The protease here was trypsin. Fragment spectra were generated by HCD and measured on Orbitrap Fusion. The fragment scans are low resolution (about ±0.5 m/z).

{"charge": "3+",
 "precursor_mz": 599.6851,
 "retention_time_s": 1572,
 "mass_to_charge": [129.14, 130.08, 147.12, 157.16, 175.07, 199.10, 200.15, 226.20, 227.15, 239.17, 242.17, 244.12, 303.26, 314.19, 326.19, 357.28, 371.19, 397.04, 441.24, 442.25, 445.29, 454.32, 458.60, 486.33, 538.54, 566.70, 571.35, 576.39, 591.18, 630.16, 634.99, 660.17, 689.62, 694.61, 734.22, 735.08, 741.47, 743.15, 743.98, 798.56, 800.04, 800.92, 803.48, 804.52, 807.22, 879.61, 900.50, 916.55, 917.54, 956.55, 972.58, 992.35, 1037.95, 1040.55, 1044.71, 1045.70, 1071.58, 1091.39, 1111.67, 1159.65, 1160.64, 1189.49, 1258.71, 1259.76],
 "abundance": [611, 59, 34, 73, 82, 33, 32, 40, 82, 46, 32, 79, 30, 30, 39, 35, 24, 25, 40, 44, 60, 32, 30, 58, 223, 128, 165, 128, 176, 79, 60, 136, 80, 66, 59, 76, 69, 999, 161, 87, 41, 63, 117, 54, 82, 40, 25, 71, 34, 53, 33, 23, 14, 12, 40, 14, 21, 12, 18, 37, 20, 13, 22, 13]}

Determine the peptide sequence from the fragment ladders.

For the precursor at m/z 599.6851 in charge state 3+, the neutral mass is 1796.033 Da.

From a start of water plus a proton (19.018), the y ions read from the C-terminal end:
y1 175.07: +156.05 = R
y2 303.26: +128.19 = K/Q
y4 445.29: +142.03 = a mass that would fit A + A
y5 576.39: +131.10 = M
y6 689.62: +113.23 = L/I
y7 803.48: +113.86 = N
y8 916.55: +113.07 = L/I
y9 1044.71: +128.16 = K/Q
y10 1159.65: +114.94 = D
y11 1258.71: +99.06 = V
Last y -> MH+ (whole peptide): 538.33 = a gap, not read here

From these steps alone: [gap 538.33]VD(K/Q)LNLM[gap 142.03](K/Q)R. Any L could be I.

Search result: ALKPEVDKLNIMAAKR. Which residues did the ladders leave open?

- ALKPE: calculated 538.311, observed 538.33
- AA: calculated 142.074, observed 142.03
Calculated mass 1796.034 Da; observed 1796.033 Da.

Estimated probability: 99%
Fragment matches:
y1 175.07
y2 303.26
y4 445.29
y5 576.39
y6 689.62
y7 803.48
y8 916.55
y9 1044.71
y10 1159.65
y11 1258.71
y12^2 694.61
y13^2 743.15
y14^2 807.22
y14^3 538.54
b8^2 441.24
y3-NH3 357.28
y10-H2O^2 571.35
y7 13C 804.52
y8 13C 917.54
y9 13C 1045.70
y10 13C 1160.64
y11 13C 1259.76